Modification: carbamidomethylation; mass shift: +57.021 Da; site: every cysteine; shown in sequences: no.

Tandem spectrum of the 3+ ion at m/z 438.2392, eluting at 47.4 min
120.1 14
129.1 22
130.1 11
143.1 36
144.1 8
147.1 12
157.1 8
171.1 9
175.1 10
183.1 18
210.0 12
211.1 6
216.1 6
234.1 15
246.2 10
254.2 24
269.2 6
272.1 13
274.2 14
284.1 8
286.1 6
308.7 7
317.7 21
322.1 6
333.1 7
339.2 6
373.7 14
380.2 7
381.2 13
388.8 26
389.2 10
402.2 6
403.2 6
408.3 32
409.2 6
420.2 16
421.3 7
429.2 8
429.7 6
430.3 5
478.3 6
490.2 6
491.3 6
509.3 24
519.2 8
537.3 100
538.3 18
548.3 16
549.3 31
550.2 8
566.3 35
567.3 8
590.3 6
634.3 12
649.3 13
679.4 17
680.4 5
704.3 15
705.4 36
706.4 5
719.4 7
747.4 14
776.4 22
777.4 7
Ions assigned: y1 = 147.1, y2 = 234.1, y3 = 381.2, y5 = 566.3, y6 = 679.4, y7 = 776.4, y7(2+) = 388.8, b2 = 254.2, b4 = 408.3, b5 = 537.3, b5(2+) = 269.2, b6 = 634.3, b6(2+) = 317.7, b7 = 747.4, y2-H2O = 216.1, y4-H2O = 420.2, y5-H2O = 548.3, y5-NH3 = 549.3, b3-H2O = 333.1, b5-H2O = 519.2, b6-H2O(2+) = 308.7, a5 = 509.3, a1 or y1-H2O = 129.1, imm(F) = 120.1, b4 isotope = 409.2, b5 isotope = 538.3, y5-NH3 isotope = 550.2, y5 isotope = 567.3, y6 isotope = 680.4, y7 isotope = 777.4
Likeliest peptide: RPPGEPLQGFSK [0.99]
Modifications: none
Formula: C59H93N17O17
Intensity explained: 61%
Cleavages seen: 8 of 11
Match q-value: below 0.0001
From protein: RNA-binding protein MEX3A (MEX3A, A1L020)
Protein positions: 443-454
Measured neutral mass: 1311.696 Da
Residues whose order the peaks leave open: R1-P2, P3-G4, Q8-G9

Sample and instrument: The material is from Homo sapiens. Cleavage enzyme: trypsin. Precursors were fragmented using HCD; instrument: Orbitrap Fusion Lumos. Expect fragment mass errors of up to 0.5 m/z.